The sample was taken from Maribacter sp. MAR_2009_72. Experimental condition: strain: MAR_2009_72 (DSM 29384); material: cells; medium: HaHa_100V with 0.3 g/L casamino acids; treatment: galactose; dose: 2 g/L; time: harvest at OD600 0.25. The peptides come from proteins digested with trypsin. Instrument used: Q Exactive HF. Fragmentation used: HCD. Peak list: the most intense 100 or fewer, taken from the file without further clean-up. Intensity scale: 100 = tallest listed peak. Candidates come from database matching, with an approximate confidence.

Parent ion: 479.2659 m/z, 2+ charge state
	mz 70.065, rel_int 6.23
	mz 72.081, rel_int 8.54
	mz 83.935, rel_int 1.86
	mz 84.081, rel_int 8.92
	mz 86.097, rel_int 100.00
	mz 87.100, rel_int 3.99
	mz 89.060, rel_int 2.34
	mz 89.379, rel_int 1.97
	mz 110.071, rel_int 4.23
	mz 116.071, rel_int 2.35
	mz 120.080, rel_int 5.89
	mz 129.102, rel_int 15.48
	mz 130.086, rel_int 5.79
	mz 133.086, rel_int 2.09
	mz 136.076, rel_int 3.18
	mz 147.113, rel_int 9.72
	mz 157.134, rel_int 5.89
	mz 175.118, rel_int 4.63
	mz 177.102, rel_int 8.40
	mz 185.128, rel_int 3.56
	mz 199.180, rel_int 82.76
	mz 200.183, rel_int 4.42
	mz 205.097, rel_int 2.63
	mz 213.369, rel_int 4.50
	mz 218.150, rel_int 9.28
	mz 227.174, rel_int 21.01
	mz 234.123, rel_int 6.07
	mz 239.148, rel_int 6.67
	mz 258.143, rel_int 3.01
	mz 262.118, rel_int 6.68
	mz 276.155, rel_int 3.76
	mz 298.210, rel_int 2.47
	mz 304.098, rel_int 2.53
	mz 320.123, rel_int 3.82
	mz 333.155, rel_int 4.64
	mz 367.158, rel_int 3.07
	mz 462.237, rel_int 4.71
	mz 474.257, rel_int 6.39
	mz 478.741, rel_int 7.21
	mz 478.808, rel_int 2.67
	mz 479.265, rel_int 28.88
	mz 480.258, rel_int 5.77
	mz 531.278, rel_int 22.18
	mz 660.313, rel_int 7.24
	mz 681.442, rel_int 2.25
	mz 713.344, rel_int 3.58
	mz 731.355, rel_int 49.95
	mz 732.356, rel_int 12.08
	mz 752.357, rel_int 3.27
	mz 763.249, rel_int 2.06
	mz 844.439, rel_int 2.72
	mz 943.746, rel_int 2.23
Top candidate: LIAEGPTEK (99%)
Modified residues: none
Chemical formula: C42H72N10O15
Calculated mass: 956.5179 Da
Error: -0.6 ppm
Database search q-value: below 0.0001
Order not fixed by the main ion series: P6-T7
Explained peaks:
mz,ion
147.113,y1
276.155,y2
474.257,y4
531.278,y5
660.313,y6
731.355,y7
844.439,y8
227.174,b2
298.210,b3
129.102,y1-H2O
130.086,y1-NH3
258.143,y2-H2O
713.344,y7-H2O
199.180,a2
479.265,precursor(2+)
157.134,int. IA-CO
185.128,int. IA
70.065,immonium P
84.081,immonium K-NH3
86.097,immonium L/I
87.100,immonium L/I 13C
200.183,a2 13C
732.356,y7 13C